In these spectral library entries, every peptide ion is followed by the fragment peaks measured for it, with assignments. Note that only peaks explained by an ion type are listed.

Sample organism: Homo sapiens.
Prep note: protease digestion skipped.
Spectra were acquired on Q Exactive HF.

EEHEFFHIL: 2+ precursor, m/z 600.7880
(956.392 100) "b7"
(938.382 49) "b7-H2O"
(928.398 47) "a7"
(942.485 40) "y7"
(1200.572 33) "precursor"
(819.334 31) "b6"
(110.072 27) "imm. H"
(1069.476 20) "b8"
(801.323 16) "b6-H2O"
(132.102 15) "y1"
(245.187 13) "y2"
(120.081 13) "imm. F"
(672.265 10) "b5"
(805.427 9) "y6"
(654.254 8) "b5-H2O"
(396.153 7) "b3"
(378.142 7) "b3-H2O"
(1051.465 7) "b8-H2O"
(1041.481 6) "a8"
(791.339 6) "a6"
(507.185 6) "b4-H2O"
(382.246 5) "y3"
(676.385 4) "y5"
Reliability: secure, 99%

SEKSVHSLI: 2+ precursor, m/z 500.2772
(755.372 100) "b7"
(999.549 67) "precursor"
(737.361 54) "b7-H2O"
(668.339 49) "b6"
(783.475 46) "y7"
(840.460 37) "a8"
(868.455 32) "b8"
(245.187 26) "y2"
(850.445 24) "b8-H2O"
(189.088 21) "a2"
(132.102 16) "y1"
(217.083 14) "b2"
(655.380 14) "y6"
(469.278 7) "y4"
(110.072 7) "imm. H"
(727.375 6) "a7"
(765.461 5) "y7-H2O"
Reliability: secure, 99%

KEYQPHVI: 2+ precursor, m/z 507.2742
(783.381 100) "b6"
(1013.544 94) "precursor"
(755.387 52) "a6"
(882.451 26) "b7"
(465.283 20) "y4"
(885.449 18) "y7"
(766.355 17) "b6-NH3"
(756.407 14) "y6"
(854.454 11) "a7"
(231.171 8) "y2"
(235.120 8) "PH internal"
(240.135 6) "b2-H2O"
(865.422 5) "b7-NH3"
(549.269 4) "b4"
(867.439 4) "y7-H2O"
(532.242 4) "b4-NH3"
(646.322 4) "b5"
(368.231 3) "y3"
(334.189 3) "PHV internal"
(110.072 3) "imm. H"
(207.125 2) "PH-CO internal"
(421.210 2) "b3"
(241.119 2) "b2-NH3"
(593.343 2) "y5"
(258.146 2) "b2"
(526.243 2) "YQPH internal"
(576.316 1) "y5-NH3"
(629.294 1) "b5-NH3"
(237.135 1) "HV internal"
(498.271 1) "precursor-H2O++"
Reliability: secure, 99%

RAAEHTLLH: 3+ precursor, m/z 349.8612
(110.072 100) "imm. H"
(156.077 83) "y1"
(428.227 78) "b4"
(565.286 45) "b5"
(400.232 43) "a4"
(648.324 39) "b6-H2O"
(666.335 37) "b6"
(299.184 20) "b3"
(269.162 19) "y2"
(537.291 16) "a5"
(761.409 14) "b7-H2O"
(271.189 11) "a3"
(483.294 10) "y4"
(638.339 10) "a6"
(602.343 9) "y5-H2O"
(1047.572 7) "precursor"
(779.419 7) "b7"
(620.354 6) "y5"
(187.145 6) "TL-CO internal"
(382.246 5) "y3"
(411.200 5) "b4-NH3"
(251.151 5) "y2-H2O"
(751.424 5) "a7"
(215.140 5) "TL internal"
(228.146 4) "b2"
(465.283 4) "y4-H2O"
(102.055 4) "imm. E"
(547.276 4) "b5-H2O"
(874.492 3) "b8-H2O"
(211.120 3) "b2-NH3"
(892.503 3) "b8"
(352.199 2) "HTL internal"
(282.157 2) "b3-NH3"
(891.469 1) "y8"
(267.110 1) "EH internal"
(200.151 1) "a2"
(112.087 1) "imm. R-NH3"
Reliability: secure, 99%